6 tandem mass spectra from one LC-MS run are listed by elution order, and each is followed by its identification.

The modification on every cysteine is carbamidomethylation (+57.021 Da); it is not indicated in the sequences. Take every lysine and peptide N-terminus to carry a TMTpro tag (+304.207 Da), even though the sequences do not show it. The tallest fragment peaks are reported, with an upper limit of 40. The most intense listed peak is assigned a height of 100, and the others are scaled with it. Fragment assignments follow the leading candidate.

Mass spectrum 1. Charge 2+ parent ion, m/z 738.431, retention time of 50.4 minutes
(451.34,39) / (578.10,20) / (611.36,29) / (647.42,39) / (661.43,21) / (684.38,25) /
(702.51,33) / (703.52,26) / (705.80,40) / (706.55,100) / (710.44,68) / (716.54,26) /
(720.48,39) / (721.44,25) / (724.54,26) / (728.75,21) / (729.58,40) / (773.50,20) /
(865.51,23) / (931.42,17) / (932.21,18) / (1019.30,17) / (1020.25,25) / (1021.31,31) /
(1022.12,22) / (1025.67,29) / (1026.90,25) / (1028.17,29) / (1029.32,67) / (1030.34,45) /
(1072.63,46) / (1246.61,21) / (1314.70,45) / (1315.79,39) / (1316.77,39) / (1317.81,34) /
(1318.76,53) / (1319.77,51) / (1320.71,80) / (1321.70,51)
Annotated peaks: y1 451.34, y2 611.36, y3-H2O 706.55, y3 724.54, precursor-H2O²⁺ 729.58, b5 865.51, b6 1025.67, y6 1072.63
Best candidate: VGQYICK
Conf.: 0.90
Chemical formula: C54[13C]14H112N12[15N]4O17S; Theoretical neutral mass: 1474.8463 Da; Explained intensity: 23%; Species: Homo sapiens; Stretches of unproven order: G2-Y4

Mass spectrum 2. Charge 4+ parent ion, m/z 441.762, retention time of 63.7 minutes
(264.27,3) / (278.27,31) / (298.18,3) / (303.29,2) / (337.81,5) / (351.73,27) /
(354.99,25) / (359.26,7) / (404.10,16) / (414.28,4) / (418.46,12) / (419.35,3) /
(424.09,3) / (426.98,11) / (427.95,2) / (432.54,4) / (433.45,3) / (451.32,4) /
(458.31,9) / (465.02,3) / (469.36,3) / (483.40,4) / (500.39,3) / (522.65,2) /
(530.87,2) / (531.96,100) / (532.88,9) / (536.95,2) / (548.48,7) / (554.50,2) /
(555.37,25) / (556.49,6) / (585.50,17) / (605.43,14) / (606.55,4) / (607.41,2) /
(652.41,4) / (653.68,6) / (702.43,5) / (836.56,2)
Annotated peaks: b2²⁺ 278.27, y5²⁺ 298.18, b3²⁺ 351.73, y10³⁺ 354.99, y3 359.26, y11³⁺ 404.10, b1 or y8²⁺ 418.46, y4 458.31, y9²⁺ 483.40, b6²⁺ 500.39, y10²⁺ 531.96, b2 555.37, b2 isotope 556.49, b8²⁺ 585.50, y11²⁺ 605.43, y6 652.41, b3 702.43, y8 836.56
Best candidate: IHFPEALGHVALR
Conf.: 0.99
Chemical formula: C76[13C]7H131N21[15N]2O19; Theoretical neutral mass: 1763.0167 Da; Explained intensity: 78%; Species: Homo sapiens; Stretches of unproven order: I1-H2, A11-R13

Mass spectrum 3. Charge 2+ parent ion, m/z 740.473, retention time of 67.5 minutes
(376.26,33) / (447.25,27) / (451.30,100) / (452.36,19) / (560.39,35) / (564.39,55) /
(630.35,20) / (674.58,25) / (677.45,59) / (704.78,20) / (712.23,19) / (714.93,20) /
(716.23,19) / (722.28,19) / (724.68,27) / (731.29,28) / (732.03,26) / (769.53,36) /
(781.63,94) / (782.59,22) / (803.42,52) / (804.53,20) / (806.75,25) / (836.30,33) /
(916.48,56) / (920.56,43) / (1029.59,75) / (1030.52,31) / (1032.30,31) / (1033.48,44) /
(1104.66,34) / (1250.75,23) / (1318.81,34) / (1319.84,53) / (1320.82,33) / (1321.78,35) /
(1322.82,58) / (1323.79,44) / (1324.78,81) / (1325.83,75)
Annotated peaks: b1 376.26, b2 447.25, y1 451.30, y1 isotope 452.36, b3 560.39, y2 564.39, b4 674.58, y3 677.45, precursor-H2O²⁺ 731.29, b5 803.42, b5 isotope 804.53, b6 916.48, y5 920.56, b7 1029.59, b7 isotope 1030.52, y6 1033.48, y7 1104.66
Best candidate: AALNELLK
Conf.: 0.99
Chemical formula: C55[13C]14H120N12[15N]4O18; Theoretical neutral mass: 1478.9318 Da; Explained intensity: 46%; Species: Homo sapiens; Stretches of unproven order: none

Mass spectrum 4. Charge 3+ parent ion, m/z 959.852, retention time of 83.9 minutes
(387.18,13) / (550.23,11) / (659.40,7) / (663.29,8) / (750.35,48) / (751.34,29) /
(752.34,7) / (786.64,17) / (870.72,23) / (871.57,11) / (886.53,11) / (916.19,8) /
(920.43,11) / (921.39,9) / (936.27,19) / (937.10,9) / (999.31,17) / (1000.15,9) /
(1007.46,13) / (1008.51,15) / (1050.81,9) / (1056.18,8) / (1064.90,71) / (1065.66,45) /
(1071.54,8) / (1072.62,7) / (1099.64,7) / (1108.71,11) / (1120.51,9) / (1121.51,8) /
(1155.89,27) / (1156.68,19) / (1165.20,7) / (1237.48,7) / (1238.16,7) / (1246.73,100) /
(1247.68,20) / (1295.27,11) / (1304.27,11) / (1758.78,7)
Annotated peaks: y3 387.18, y4 550.23, b4 659.40, y5 663.29, y6 750.35, y6 isotope 751.34, b16²⁺ 786.64, b18-H2O²⁺ 870.72, b7 886.53, y8 920.43, b19²⁺ 936.27, y9 1007.46, b21²⁺ 1008.51, b22²⁺ 1064.90, b9 1071.54, y10 1120.51, b24-H2O²⁺ 1155.89
Best candidate: VLAAGGLGQGGGGGQSSVLSGISLYDPR
Conf.: 0.90
Chemical formula: C118[13C]7H206N34[15N]2O41; Theoretical neutral mass: 2876.5317 Da; Explained intensity: 49%; Species: Homo sapiens; Stretches of unproven order: V1-A4, G5-L7, G8-Q9, G10-S16, S17-V18, D26-R28

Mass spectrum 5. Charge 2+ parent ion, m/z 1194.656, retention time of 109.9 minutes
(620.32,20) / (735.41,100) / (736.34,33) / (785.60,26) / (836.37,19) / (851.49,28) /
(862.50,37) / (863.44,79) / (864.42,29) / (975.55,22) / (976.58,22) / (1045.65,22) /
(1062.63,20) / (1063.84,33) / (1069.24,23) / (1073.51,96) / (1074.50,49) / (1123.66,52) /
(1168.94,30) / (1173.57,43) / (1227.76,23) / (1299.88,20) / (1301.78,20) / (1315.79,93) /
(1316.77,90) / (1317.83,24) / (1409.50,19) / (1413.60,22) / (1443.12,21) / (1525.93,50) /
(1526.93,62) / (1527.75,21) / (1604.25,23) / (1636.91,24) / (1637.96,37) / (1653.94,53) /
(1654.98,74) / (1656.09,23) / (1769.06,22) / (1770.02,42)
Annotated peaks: b3 620.32, b4 735.41, b4 isotope 736.34, y8 836.37, b5 863.44, b5 isotope 864.42, y10-NH3 or a7 1045.65, y10 1062.63, b7 1073.51, b7 isotope 1074.50, b9 1227.76, y13 1315.79, y13 isotope 1316.77, y15 1525.93, y16-NH3 1636.91, y16 1653.94, y17 1769.06
Best candidate: AEDDQPLPGVLLSLSGGLFR
Conf.: 0.90
Chemical formula: C101[13C]7H175N25[15N]2O33; Theoretical neutral mass: 2387.3021 Da; Explained intensity: 53%; Stretches of unproven order: A1-D3, P6-L7, P8-G9, S13-R20

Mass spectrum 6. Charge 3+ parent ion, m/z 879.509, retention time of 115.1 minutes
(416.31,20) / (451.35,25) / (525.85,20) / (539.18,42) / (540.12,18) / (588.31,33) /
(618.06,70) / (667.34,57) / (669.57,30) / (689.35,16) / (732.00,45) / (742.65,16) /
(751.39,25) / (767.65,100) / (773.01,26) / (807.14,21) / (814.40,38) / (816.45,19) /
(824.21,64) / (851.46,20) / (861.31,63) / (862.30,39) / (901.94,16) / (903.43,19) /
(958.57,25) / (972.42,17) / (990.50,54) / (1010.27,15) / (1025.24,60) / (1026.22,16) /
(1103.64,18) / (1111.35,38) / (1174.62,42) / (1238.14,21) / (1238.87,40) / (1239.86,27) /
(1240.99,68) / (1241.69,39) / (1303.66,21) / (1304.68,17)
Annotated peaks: y4 416.31, b4²⁺ 525.85, y6 588.31, b6²⁺ 618.06, b8²⁺ 732.00, b9²⁺ 767.65, y8 816.45, b10²⁺ 824.21, y9 903.43, b13-H2O²⁺ 958.57, y10 990.50, y17²⁺ 1010.27, b14²⁺ 1025.24, y11 1103.64, b16²⁺ 1111.35, y12 1174.62, y13 1303.66, y13 isotope 1304.68
Best candidate: AIEKLAVEALSSLDGDLAGR
Conf.: 0.99
Chemical formula: C103[13C]14H200N26[15N]4O37; Theoretical neutral mass: 2635.5042 Da; Explained intensity: 50%; Species: Homo sapiens; Stretches of unproven order: A1-E3, L5-A6, L13-D14, G15-D16, L17-R20

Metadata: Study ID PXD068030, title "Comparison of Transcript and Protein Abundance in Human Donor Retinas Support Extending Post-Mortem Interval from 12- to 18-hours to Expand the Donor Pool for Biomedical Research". Organism(s): Homo sapiens. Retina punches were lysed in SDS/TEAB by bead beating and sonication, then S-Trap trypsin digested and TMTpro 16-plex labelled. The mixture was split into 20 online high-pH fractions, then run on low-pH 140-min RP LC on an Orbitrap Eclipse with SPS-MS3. Sample conditions: material: retina (macular punch inferior to fovea); mixed in multiplex: post-mortem interval 12 h and 18 h, 7 donors; fraction: high pH fraction 31% acetonitrile. Digestion: trypsin. For these measurements the instrument was Orbitrap Eclipse and fragmentation was done by CID. Fragments were measured at unit resolution, so match them within 0.5 m/z.